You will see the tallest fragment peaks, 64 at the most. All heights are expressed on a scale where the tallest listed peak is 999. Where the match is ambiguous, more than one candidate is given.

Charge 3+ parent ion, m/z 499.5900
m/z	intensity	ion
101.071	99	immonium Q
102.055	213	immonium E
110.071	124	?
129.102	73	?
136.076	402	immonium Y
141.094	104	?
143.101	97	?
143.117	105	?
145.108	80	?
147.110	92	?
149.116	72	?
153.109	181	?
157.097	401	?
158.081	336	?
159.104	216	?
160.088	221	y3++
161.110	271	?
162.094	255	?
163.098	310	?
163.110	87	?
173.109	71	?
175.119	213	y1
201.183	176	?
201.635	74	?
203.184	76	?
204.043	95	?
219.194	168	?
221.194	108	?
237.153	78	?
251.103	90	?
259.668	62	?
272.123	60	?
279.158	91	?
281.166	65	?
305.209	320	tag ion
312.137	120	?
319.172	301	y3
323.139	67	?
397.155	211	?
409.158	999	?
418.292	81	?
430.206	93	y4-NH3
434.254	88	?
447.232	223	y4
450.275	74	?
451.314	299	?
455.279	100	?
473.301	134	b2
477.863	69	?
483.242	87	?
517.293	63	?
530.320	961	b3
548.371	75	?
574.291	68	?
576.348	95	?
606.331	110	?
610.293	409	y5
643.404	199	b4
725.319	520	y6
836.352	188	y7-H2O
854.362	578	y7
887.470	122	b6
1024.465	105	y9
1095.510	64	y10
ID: [iTRAQ8plex]-PAGLEDYQGSR
Est. probability: 0.99
Modified residues: an iTRAQ 8-plex tag on the N-terminus
Molecular formula: C57[13C]7H101N18[15N]O22
Error: -6.1 ppm
Matched intensity: 45%
Cleavages seen: 9 of 10
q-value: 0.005
Protein's organism: Phaeodactylum tricornutum
Precursor neutral mass: 1495.748 Da
Termini: one end was not made by the enzyme
Residues the ladder does not order: G9-S10

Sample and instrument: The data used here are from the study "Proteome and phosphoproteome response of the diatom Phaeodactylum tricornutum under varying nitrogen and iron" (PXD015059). Source organism: Phaeodactylum tricornutum. The sample: material: cells. Proteins were cut into peptides with trypsin. Source instrument: LTQ Orbitrap Velos.